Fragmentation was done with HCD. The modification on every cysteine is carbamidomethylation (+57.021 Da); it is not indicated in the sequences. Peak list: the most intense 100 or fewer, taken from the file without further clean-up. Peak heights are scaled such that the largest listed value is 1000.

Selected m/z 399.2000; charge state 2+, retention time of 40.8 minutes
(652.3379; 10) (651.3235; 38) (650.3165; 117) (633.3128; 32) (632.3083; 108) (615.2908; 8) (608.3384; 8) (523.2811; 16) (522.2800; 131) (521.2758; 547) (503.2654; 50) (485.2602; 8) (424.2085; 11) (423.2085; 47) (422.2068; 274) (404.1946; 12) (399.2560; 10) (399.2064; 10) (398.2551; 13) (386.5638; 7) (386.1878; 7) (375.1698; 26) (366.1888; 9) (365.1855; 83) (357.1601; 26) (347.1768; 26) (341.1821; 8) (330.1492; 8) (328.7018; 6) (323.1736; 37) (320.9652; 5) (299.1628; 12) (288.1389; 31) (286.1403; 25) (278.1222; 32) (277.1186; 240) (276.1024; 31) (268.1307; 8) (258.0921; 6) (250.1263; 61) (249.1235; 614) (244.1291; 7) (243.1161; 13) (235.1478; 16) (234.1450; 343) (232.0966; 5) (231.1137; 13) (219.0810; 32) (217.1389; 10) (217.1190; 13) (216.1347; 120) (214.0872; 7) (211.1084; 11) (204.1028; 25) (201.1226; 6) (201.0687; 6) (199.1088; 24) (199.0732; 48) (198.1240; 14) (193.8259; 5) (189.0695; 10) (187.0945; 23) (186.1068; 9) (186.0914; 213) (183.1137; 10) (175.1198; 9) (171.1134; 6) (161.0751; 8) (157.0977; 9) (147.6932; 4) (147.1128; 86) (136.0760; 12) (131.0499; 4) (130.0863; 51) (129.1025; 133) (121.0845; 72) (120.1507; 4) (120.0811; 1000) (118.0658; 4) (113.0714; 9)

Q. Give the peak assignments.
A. 120.0811 (immonium F), 121.0845 (immonium F isotope), 129.1025 (y1-H2O), 130.0863 (y1-NH3), 147.1128 (y1), 157.0977 (VG internal), 161.0751 (GM-CO internal), 189.0695 (GM internal), 201.0687 (MS-H2O internal), 216.1347 (y2-H2O), 217.1190 (y2-NH3), 217.1389 (y2-H2O isotope), 219.0810 (MS internal), 234.1450 (y2), 235.1478 (y2 isotope), 249.1235 (a2), 250.1263 (a2 isotope), 258.0921 (GMS-H2O internal), 268.1307 (EVG-H2O internal), 276.1024 (GMS internal), 277.1186 (b2), 278.1222 (b2 isotope), 286.1403 (EVG internal), 288.1389 (VGM internal), 347.1768 (y3-H2O), 365.1855 (y3), 366.1888 (y3 isotope), 375.1698 (VGMS internal), 404.1946 (y4-H2O), 422.2068 (y4), 423.2085 (y4 isotope), 424.2085 (y4 2nd isotope), 503.2654 (y5-H2O), 521.2758 (y5), 522.2800 (y5 isotope), 523.2811 (y5 2nd isotope), 632.3083 (y6-H2O), 633.3128 (y6-H2O isotope), 650.3165 (y6), 651.3235 (y6 isotope)

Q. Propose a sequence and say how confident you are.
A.
1) FEVGMSK (0.90)

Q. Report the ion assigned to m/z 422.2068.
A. The signal at m/z 422.2068 corresponds to y4, namely the last 4 residues (GMSK), charge 1+.

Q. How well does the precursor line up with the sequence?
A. The error is +8.2 ppm, given a calculated m/z of 399.1967.

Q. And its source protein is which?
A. Retinoic acid receptor beta (RARB, P10826), residues 149 to 155; the same sequence is also encoded elsewhere (other genes: 2).

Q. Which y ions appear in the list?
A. y1, y2, y3, y4, y5 and y6.